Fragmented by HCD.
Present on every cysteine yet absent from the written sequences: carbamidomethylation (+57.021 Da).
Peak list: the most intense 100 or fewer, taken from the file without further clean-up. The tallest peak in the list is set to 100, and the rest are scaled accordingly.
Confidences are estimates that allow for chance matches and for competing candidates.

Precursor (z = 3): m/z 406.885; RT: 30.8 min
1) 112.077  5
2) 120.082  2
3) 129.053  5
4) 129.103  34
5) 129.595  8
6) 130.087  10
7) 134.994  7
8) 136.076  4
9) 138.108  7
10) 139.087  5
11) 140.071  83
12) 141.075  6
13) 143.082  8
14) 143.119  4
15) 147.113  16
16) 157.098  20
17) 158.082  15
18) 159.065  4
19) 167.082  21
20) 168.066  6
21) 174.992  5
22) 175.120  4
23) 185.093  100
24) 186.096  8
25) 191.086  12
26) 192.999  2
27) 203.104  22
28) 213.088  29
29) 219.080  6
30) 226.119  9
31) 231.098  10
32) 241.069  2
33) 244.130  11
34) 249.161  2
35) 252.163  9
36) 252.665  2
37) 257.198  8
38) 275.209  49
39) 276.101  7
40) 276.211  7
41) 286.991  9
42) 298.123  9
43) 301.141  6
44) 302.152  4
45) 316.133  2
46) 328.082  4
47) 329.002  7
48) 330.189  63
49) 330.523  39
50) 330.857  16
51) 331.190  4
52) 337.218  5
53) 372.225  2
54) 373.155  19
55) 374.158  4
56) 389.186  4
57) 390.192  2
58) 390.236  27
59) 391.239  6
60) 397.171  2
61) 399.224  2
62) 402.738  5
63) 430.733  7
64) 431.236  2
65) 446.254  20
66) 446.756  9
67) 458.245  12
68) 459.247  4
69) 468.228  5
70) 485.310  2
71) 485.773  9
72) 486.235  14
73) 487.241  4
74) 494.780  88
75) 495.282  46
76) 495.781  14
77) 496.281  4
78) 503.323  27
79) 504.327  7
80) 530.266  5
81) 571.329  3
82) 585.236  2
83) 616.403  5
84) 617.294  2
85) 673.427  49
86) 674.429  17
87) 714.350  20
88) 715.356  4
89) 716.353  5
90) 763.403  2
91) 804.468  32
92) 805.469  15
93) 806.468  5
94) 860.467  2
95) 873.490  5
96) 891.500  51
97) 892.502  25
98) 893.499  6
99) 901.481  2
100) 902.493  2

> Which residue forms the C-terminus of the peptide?
Lysine, written K.

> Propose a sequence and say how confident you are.
ETPSMGLLDKK
Estimated probability: 99%

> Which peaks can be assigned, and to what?
129.103 y1-H2O; 129.595 y2-NH3(2+); 130.087 y1-NH3; 138.108 y2(2+); 147.113 y1; 157.098 internal PS-CO; 167.082 internal PS-H2O; 185.093 internal PS; 186.096 internal PS+i; 191.086 internal SM-CO; 203.104 a2; 213.088 b2-H2O; 219.080 internal SM; 231.098 b2; 244.130 internal DK; 252.163 y4(2+); 252.665 y4(2+)+i; 257.198 y2-H2O; 275.209 y2; 276.101 internal SMG; 276.211 y2+i; 298.123 internal PSM-H2O; 302.152 internal MGL; 316.133 internal PSM; 330.189 y9(3+); 330.523 y9(3+)+i; 330.857 y9(3+)+2i; 331.190 y9(3+)+3i; 337.218 y6(2+); 372.225 y3-H2O; 373.155 internal PSMG; 374.158 internal PSMG+i; 389.186 internal SMGL; 390.236 y3; 391.239 y3+i; 397.171 b4-H2O; 399.224 internal GLLD; 402.738 y7(2+); 446.254 y8(2+); 446.756 y8(2+)+i; 485.310 y4-H2O; 485.773 y9-H2O(2+); 494.780 y9(2+); 495.282 y9(2+)+i; 495.781 y9(2+)+2i; 496.281 y9(2+)+3i; 503.323 y4; 504.327 y4+i; 585.236 b6-H2O; 616.403 y5; 673.427 y6; 674.429 y6+i; 804.468 y7; 805.469 y7+i; 806.468 y7+2i; 873.490 y8-H2O; 891.500 y8; 892.502 y8+i; 893.499 y8+2i